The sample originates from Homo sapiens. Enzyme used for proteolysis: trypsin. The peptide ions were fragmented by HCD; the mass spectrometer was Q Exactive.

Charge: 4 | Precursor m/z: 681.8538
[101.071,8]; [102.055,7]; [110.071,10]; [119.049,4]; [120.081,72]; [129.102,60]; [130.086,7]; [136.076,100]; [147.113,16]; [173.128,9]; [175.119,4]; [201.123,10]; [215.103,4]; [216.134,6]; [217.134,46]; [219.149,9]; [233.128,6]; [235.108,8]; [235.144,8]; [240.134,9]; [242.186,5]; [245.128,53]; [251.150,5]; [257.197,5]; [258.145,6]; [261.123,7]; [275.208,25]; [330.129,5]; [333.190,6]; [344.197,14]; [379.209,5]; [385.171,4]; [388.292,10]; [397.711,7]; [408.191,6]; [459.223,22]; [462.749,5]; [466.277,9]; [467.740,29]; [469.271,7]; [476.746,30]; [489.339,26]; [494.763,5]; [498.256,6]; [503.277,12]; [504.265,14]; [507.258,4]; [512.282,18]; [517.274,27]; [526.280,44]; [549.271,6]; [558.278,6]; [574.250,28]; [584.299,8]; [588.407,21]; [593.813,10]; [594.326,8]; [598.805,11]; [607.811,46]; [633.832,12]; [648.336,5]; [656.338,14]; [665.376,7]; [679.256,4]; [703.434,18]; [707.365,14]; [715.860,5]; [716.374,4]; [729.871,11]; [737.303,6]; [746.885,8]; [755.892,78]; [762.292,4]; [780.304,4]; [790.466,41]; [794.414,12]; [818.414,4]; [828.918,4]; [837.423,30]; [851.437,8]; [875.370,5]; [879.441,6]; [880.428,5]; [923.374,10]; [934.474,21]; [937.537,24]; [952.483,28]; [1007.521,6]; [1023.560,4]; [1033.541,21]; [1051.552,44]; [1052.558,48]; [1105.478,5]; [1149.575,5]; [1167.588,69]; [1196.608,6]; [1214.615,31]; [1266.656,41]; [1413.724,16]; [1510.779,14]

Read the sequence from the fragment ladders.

The 4+ precursor at m/z 681.8538 corresponds to a neutral mass of 2723.386 Da.

y ladder as read from the C-terminus, with water plus a proton (19.018) as the base:
y1 147.113: +128.095 = K
y2 275.208: +128.095 = K
y3 388.292: +113.084 = L/I
y4 489.339: +101.047 = T
y5 588.407: +99.068 = V
y6 703.434: +115.027 = D
y7 790.466: +87.032 = S
y8 937.537: +147.071 = F
y9 1052.558: +115.021 = D
y10 1167.588: +115.030 = D
y11 1266.656: +99.068 = V
y12 1413.724: +147.068 = F
y13 1510.779: +97.055 = P
Beyond the last y ion, up to the whole peptide (MH+): 1213.61 = an unread stretch

b series, reading in from the N-terminus, initial value a proton (1.007):
b2 216.134: +215.127 = a gap that fits K + S (order open)
b4 466.277: +250.143 = a gap that fits H + L/I (order open)
b6 665.376: +199.099 = a gap that fits A + Q (order open)
b7 794.414: +129.038 = E
b8 851.437: +57.023 = G
b9 952.483: +101.046 = T
b10 1051.552: +99.069 = V
b11 1214.615: +163.063 = Y

The steps fix [gap 215.127][gap 250.143][gap 199.099]EGTVYPFVDDFSDVTLKK, where a mass stands for residues that they leave open. Leu and Ile weigh the same, so both are written L.

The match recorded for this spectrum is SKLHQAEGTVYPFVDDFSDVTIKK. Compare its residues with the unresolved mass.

SK weighs 215.127, for the gap of 215.127.
LH weighs 250.143, for the gap of 250.143.
QA weighs 199.096, for the gap of 199.099.
Peptide mass: 2723.381 Da (calculated).

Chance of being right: 99%
Matched peaks:
* 147.113 = y1
* 275.208 = y2
* 388.292 = y3
* 489.339 = y4
* 588.407 = y5
* 703.434 = y6
* 790.466 = y7
* 937.537 = y8
* 469.271 = y8++
* 1052.558 = y9
* 1167.588 = y10
* 584.299 = y10++
* 1266.656 = y11
* 633.832 = y11++
* 1413.724 = y12
* 707.365 = y12++
* 1510.779 = y13
* 755.892 = y13++
* 504.265 = y13+++
* 837.423 = y14++
* 216.134 = b2
* 466.277 = b4
* 665.376 = b6
* 333.190 = b6++
* 794.414 = b7
* 397.711 = b7++
* 851.437 = b8
* 952.483 = b9
* 476.746 = b9++
* 1051.552 = b10
* 526.280 = b10++
* 1214.615 = b11
* 607.811 = b11++
* 656.338 = b12++
* 729.871 = b13++
* 558.278 = b15+++
* 129.102 = y1-H2O
* 130.086 = y1-NH3
* 257.197 = y2-H2O
* 1149.575 = y10-H2O
* 746.885 = y13-H2O++
* 828.918 = y14-NH3++
* 934.474 = b9-H2O
* 467.740 = b9-H2O++
* 1033.541 = b10-H2O
* 517.274 = b10-H2O++
* 1196.608 = b11-H2O
* 598.805 = b11-H2O++
* 1023.560 = a10
* 173.128 = int TV-CO
* 201.123 = int TV
* 215.103 = int VD
* 217.134 = int PF-CO
* 233.128 = int YP-CO
* 235.108 = int FS
* 240.134 = int GTV-H2O
* 242.186 = int KL
* 245.128 = int PF
* 251.150 = int LH
* 258.145 = int GTV
* 261.123 = int YP
* 330.129 = int VDD
* 344.197 = int PFV
* 379.209 = int LHQ
* 408.191 = int YPF
* 459.223 = int PFVD
* 507.258 = int VYPF
* 574.250 = int PFVDD
* 101.071 = imm(Q)
* 102.055 = imm(E)
* 110.071 = imm(H)
* 120.081 = imm(F)
* 136.076 = imm(Y)